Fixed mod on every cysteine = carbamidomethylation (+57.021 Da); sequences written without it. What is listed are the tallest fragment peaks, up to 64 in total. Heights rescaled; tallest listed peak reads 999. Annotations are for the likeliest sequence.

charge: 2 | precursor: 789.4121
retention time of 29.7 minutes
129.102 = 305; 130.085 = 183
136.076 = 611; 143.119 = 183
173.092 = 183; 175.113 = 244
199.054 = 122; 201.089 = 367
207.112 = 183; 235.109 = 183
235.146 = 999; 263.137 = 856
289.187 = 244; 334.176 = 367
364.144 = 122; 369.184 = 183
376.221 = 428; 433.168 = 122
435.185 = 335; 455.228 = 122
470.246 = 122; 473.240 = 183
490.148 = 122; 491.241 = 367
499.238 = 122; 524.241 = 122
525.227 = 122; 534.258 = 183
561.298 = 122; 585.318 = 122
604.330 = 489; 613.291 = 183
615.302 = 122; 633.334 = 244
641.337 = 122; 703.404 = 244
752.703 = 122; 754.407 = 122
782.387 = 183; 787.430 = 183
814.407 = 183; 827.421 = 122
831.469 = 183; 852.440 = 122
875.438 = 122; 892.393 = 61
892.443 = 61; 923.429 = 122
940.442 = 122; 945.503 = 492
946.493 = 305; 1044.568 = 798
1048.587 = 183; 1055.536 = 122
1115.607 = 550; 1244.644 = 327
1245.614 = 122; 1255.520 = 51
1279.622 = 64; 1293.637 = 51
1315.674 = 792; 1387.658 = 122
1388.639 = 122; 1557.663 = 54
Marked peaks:
235.146	a2
263.137	b2
1044.568	y10
1315.674	y13
136.076	immonium Y
1115.607	y11
945.503	y9
604.330	y6
376.221	y4
201.089	internal AE
334.176	b3
491.241	y5
435.185	internal YAEA
1244.644	y12
129.102	y1-H2O
289.187	y3
633.334	b6
703.404	y7
130.085	y1-NH3
173.092	internal AE-CO
207.112	internal YA-CO
235.109	internal YA
473.240	y5-H2O
534.258	b5
831.469	y8
615.302	b6-H2O
875.438	b8
Potential peptides:
  VYAEAVNQVLDSAAK: 99%
Mods: none | Chemical formula: C69H112N18O24 | Calculated monoisotopic mass: 1576.8097 Da | Precursor error: -0.0 ppm | Matched intensity: 68% | Backbone bonds with an ion: 11 of 14 | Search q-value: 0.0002 | Observed mass: 1576.810 Da

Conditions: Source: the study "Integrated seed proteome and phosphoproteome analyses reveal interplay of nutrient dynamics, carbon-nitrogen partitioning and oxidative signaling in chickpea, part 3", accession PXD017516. Origin (species): Cicer arietinum. Conditions of this sample: material: seed; extract: TiO2 phosphopeptide enrichment. Protein cleavage by trypsin. The mass spectrometer used for acquisition was TripleTOF 6600.